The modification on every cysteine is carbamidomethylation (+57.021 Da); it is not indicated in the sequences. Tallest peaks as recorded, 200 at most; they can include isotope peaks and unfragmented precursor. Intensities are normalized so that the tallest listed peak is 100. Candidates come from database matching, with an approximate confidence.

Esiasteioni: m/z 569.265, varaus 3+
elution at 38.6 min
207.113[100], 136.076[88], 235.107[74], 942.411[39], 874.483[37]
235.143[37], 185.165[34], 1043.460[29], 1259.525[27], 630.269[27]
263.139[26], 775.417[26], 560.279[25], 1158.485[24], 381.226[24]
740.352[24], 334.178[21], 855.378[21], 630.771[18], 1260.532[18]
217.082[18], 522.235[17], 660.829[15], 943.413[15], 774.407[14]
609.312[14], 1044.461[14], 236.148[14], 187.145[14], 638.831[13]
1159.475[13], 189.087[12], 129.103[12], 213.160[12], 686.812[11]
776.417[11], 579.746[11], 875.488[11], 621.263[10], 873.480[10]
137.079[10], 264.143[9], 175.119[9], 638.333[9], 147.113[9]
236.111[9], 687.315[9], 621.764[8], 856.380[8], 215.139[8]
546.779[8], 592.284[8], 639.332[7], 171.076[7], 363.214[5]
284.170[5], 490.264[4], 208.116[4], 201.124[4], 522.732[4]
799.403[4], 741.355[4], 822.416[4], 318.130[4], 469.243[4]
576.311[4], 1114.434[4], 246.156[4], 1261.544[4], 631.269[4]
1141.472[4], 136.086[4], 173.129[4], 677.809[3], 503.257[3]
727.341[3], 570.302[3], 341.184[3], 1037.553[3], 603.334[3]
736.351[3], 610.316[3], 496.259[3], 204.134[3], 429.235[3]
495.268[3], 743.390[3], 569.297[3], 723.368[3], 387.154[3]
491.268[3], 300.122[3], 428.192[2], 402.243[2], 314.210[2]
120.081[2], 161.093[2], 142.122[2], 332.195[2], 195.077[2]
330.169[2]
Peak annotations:
129.10 → y1-H2O
136.08 → immonium Y
137.08 → immonium Y 13C
147.11 → y1
161.09 → TS-CO internal
171.08 → TS-H2O internal
185.17 → VI-CO internal
187.15 → IT-CO internal
189.09 → TS internal
207.11 → a2
208.12 → a2 13C
213.16 → VI internal
215.14 → IT internal
217.08 → TD internal
235.11 → b2
235.14 → YV-CO internal
236.11 → b2 13C
236.15 → YV-CO internal 13C
263.14 → YV internal
264.14 → YV internal 13C
284.17 → y2
300.12 → TDT-H2O internal
314.21 → VIT internal
318.13 → TDT internal
330.17 → ITD internal
334.18 → b3
363.21 → y3-H2O
381.23 → y3
428.19 → y7^2
429.24 → VITD internal
495.27 → y4
522.24 → y9^2
522.73 → y9^2 13C
579.75 → y10^2
592.28 → y5-NH3
609.31 → y5
610.32 → y5 13C
621.26 → y11-H2O^2
621.76 → y11-H2O^2 13C
630.27 → y11^2
630.77 → y11^2 13C
631.27 → y11^2 13C2
677.81 → y12-H2O^2
686.81 → y12^2
687.32 → y12^2 13C
727.34 → y13-H2O^2
736.35 → y13^2
740.35 → y6
741.36 → y6 13C
855.38 → y7
856.38 → y7 13C
942.41 → y8
943.41 → y8 13C
1043.46 → y9
1044.46 → y9 13C
1141.47 → y10-NH3
1158.49 → y10
1259.53 → y11
1260.53 → y11 13C
1261.54 → y11 13C2
Match: AYVITDTSDMNNPHK 0.99
PTMs: none
Intensity explained: 77%
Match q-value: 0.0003
Precursor neutral mass: 1704.773 Da

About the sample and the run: The protein sample was treated with trypsin for digestion. MS instrument: Q Exactive | fragmentation: HCD.